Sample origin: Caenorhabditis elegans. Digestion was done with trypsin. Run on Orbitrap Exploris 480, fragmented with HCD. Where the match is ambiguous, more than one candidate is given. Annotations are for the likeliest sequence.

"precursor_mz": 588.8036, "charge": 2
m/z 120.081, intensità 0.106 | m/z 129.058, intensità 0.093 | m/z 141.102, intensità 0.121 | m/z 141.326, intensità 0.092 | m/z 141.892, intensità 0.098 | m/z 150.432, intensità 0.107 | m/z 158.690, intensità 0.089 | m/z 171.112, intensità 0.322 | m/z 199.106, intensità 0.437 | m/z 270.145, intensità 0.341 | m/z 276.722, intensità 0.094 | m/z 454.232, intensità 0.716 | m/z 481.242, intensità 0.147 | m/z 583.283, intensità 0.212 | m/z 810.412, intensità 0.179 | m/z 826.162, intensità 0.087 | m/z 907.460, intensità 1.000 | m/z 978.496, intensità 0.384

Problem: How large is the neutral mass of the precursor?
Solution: M = (m/z − 1.00728) × 2 = 1175.593 Da.

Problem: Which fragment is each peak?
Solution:
583.283  y5
810.412  y7 +NL
907.460  y8 +P
454.232  y8²⁺
978.496  y9 +A
199.106  b2 +TP
270.145  b3 +A
481.242  b5 +PN
171.112  a2

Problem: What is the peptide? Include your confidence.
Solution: TPAPNLSYGTR [99%]

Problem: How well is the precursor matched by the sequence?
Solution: The error is -0.7 ppm relative to the theoretical m/z of 588.8040.

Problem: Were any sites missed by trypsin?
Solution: There are none.